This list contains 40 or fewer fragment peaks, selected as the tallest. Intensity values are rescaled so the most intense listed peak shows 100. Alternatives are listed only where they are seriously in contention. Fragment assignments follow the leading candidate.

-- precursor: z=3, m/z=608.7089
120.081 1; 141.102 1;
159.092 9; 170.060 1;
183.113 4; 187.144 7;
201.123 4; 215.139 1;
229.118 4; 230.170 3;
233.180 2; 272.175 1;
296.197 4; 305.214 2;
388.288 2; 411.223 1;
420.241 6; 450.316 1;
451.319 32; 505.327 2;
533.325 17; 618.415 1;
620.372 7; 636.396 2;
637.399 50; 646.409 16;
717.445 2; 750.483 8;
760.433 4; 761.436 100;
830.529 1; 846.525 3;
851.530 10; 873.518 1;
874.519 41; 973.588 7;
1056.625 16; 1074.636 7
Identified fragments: 451.32 (y1), 637.40 (y2), 750.48 (y3), 851.53 (y4), 420.24 (b1), 533.33 (b2), 646.41 (b3), 761.44 (b4), 874.52 (b5), 973.59 (b6), 1074.64 (b7), 620.37 (y2-NH3), 1056.63 (b7-H2O), 505.33 (a2), 618.42 (a3), 846.53 (a5), 183.11 (VT-H2O internal), 187.14 (TL-CO internal), 201.12 (VT internal), 215.14 (TL internal), 229.12 (ID internal), 159.09 (Imm-W), 305.21 (tag ion)
First choice: [TMTpro]-DLIDLVTLWK[TMTpro] 99%
PTMs: a TMTpro tag on the N-terminus and a TMTpro tag on K10; Monoisotopic mass: 1823.1054 Da; Precursor error: -0.3 ppm; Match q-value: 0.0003; Neutral mass: 1823.105 Da

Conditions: Species: Rattus norvegicus. Sample details: material: hippocampus; time: aged (70 weeks old at start); tmt mix: ethanol gavage and water gavage rats; fraction: 18. Enzymatic digestion was performed using trypsin. The peptides were measured on Q Exactive HF.